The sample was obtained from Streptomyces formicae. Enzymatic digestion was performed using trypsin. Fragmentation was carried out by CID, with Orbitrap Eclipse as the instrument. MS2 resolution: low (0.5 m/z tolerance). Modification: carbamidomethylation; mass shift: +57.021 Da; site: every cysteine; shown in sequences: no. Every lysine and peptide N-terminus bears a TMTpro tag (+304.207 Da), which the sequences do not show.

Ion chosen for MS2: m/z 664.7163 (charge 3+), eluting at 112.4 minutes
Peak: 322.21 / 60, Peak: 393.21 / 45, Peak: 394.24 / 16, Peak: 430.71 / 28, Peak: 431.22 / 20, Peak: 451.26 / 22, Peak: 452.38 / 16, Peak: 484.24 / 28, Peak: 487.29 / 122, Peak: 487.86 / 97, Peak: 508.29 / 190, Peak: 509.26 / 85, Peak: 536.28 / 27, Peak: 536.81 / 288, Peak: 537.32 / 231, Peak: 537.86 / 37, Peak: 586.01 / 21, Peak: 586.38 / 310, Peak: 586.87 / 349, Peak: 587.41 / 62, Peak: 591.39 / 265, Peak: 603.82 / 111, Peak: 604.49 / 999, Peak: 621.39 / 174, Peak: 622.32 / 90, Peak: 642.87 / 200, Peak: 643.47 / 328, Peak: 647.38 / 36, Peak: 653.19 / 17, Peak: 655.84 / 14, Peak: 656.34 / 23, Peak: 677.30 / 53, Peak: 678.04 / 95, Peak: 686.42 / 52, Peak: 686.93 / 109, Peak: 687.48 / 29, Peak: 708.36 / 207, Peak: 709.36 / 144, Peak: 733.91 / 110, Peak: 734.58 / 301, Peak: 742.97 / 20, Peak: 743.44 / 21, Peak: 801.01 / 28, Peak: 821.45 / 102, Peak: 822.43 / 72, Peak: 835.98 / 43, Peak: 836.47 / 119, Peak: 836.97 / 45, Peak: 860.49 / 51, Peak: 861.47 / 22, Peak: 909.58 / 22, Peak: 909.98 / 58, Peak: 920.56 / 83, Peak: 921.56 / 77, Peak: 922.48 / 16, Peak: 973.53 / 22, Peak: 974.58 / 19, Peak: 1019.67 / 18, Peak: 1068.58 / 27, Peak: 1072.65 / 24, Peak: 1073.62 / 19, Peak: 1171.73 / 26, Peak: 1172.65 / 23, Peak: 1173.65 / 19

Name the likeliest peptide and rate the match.
TPELDLVVLSLDAFR
Conf.: very strong, 99%

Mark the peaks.
  322.21 y2
  393.21 y3
  394.24 y3 isotope
  487.29 b6(2+)
  508.29 y4
  509.26 y4 isotope
  536.81 b7(2+)
  586.38 b8(2+)
  604.49 a3
  621.39 y5
  622.32 y5 isotope
  642.87 b9(2+)
  686.42 b10(2+)
  708.36 y6
  733.91 b11-H2O(2+)
  742.97 b11(2+)
  821.45 y7
  836.47 b13(2+)
  860.49 b5
  861.47 b5 isotope
  909.58 b14(2+)
  920.56 y8
  973.53 b6
  1019.67 y9
  1072.65 b7
  1073.62 b7 isotope
  1171.73 b8
  1172.65 b8 isotope

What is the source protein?
Polymerase nucleotidyl transferase domain-containing protein (KY5_4163, A0A291QBU9), residues 65 to 79.